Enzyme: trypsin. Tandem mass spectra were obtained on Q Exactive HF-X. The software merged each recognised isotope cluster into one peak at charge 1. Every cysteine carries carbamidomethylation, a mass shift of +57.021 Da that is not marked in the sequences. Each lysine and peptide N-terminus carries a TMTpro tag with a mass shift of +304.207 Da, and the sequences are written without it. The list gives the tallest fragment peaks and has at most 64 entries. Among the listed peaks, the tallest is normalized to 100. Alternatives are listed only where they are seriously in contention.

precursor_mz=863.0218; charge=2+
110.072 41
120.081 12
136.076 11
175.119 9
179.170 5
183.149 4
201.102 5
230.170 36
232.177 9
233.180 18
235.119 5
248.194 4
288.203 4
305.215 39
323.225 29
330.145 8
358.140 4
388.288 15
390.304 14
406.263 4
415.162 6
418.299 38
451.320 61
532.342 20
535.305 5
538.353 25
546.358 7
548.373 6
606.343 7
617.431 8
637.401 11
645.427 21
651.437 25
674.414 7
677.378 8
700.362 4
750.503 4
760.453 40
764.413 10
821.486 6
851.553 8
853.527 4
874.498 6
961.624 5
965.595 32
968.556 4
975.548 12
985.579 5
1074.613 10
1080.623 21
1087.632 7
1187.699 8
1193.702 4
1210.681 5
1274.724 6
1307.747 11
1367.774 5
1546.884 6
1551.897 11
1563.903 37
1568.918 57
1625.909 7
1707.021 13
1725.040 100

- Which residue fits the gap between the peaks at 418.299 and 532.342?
  The step is 114.043; asparagine (N) has residue mass 114.043 and matches it.

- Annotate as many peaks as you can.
  451.32 → y1
538.35 → y2
651.44 → y3
750.50 → y4
851.55 → y5
965.60 → y6
1080.62 → y7
1193.70 → y8
1307.75 → y9
418.30 → b1
532.34 → b2
645.43 → b3
760.45 → b4
874.50 → b5
975.55 → b6
1074.61 → b7
1187.70 → b8
1274.72 → b9
390.30 → a1
617.43 → a3
1725.04 → parent
305.22 → tag ion

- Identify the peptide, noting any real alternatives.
  1. LNLN[Deamidated]NTVLSK	99%

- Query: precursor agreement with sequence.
  The error is -2.3 ppm relative to the theoretical m/z of 863.0237.

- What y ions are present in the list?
  y1, y2, y3, y4, y5, y6, y7, y8 and y9.